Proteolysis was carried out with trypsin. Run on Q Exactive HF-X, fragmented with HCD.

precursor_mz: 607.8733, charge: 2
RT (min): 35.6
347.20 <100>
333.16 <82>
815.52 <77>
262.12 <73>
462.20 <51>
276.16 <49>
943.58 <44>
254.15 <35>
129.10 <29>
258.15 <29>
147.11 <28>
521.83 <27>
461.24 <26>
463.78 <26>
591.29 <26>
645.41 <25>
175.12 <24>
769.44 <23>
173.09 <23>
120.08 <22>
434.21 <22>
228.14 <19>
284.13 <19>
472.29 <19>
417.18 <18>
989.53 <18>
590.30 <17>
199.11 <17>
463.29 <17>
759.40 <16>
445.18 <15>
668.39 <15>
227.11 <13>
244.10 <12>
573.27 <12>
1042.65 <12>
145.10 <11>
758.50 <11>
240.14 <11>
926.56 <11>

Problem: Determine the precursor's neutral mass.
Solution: Mass (neutral) 1213.732 Da, computed as (m/z − 1.00728) × 2.

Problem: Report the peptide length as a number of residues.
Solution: Number of residues: 11.

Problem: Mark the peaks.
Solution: y1 (175.12) | y5 (645.41) | y6 (758.50) | y7 (815.52) | y8 (943.58) | y8 2+ (472.29) | y9 (1042.65) | y9 2+ (521.83) | b2 (173.09) | y8-NH3 (926.56) | y8-H2O 2+ (463.29) | y8-NH3 2+ (463.78) | b3-H2O (254.15) | a2 (145.10)

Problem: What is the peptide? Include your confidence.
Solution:
1) ATVQGLTQLKR, 99%